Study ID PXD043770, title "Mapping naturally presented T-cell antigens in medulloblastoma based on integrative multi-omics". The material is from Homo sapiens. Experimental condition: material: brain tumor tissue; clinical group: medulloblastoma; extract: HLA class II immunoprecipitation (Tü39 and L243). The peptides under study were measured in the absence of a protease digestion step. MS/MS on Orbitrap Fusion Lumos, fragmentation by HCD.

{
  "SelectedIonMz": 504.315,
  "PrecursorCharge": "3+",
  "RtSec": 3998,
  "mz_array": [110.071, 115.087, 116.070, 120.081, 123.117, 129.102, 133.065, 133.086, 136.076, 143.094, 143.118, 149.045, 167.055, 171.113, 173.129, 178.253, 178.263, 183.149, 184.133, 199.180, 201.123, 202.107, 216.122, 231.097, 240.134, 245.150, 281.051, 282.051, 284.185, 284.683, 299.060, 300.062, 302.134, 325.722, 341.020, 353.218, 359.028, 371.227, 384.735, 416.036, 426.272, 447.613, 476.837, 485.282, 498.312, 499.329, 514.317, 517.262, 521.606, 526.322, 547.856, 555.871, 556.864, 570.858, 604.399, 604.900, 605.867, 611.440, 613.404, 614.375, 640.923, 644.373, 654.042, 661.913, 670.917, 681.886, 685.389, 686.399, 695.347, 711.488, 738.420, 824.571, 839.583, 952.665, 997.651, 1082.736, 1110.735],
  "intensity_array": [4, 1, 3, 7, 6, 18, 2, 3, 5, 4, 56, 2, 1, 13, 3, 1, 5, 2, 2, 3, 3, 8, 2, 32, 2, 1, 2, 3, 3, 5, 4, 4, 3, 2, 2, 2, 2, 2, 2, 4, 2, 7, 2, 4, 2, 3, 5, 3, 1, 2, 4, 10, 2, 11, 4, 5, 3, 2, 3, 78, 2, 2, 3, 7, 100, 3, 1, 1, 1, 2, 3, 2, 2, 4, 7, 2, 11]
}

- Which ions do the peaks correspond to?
  a2 at 143.118; b2 at 171.113; internal LS-CO at 173.129; internal LS at 201.123; y2 at 231.097; y3 at 302.134; b4-H2O at 353.218; b4 at 371.227; y12+++ at 447.613; precursor-H2O+++ at 498.312; y9++ at 514.317; y5 at 517.262; y10++ at 570.858; y11-NH3++ at 605.867; y11++ at 614.375; b12++ at 640.923; y12-H2O++ at 661.913; y12++ at 670.917

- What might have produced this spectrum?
  GLLSILRKLKSAPD
Est. probability: 99%
Alternative assignments: nothing close